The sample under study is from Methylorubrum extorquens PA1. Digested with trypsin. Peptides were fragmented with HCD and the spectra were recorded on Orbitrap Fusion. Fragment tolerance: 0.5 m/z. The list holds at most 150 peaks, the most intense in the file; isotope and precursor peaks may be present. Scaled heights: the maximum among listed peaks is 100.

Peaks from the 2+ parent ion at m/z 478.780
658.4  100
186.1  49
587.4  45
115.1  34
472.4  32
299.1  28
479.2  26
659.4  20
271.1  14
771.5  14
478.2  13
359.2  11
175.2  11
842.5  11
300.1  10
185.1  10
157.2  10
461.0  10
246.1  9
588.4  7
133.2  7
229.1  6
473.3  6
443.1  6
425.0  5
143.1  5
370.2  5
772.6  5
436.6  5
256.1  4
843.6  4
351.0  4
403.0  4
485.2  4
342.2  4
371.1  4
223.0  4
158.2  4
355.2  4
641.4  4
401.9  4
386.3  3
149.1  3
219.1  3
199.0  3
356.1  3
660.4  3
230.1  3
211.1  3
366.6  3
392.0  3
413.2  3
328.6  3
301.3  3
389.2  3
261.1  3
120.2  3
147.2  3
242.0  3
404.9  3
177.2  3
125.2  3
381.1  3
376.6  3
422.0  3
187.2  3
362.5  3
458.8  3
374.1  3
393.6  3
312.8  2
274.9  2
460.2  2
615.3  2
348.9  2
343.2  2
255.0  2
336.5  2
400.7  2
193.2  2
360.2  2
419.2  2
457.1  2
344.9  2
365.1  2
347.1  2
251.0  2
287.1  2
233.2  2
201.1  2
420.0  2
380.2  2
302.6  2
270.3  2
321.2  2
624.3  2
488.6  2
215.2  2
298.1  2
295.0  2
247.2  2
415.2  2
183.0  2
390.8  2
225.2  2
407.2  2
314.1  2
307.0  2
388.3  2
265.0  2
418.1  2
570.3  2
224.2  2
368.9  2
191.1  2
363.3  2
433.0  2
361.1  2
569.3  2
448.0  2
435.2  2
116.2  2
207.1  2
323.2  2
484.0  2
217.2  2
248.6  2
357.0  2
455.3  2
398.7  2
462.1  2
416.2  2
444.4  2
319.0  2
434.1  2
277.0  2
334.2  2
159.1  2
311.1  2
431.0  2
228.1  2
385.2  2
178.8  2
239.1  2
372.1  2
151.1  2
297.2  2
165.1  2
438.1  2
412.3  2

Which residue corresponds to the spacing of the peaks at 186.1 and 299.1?
The separation is 113.0, consistent with leucine or isoleucine (L/I) at residue mass 113.1.

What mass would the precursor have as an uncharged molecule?
M = (m/z − 1.00728) × 2 = 955.545 Da.

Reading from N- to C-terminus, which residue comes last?
R, arginine.

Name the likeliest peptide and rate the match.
{"GQIVEALAR": "firm"}

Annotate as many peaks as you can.
y1-H2O (157.2); y1 (175.2); b2 (186.1); y2-NH3 (229.1); y2 (246.1); a3 (271.1); b3 (299.1); y3-NH3 (342.2); y3 (359.2); y3 isotope (360.2); y6-NH3 (641.4); y6 (658.4); y6 isotope (659.4); y7 (771.5); y7 isotope (772.6)

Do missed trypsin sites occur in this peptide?
No.

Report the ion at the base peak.
Identity of m/z 658.4: y6 - the last 6 residues (VEALAR), charge 1+.

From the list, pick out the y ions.
y1, y2, y3, y6 and y7.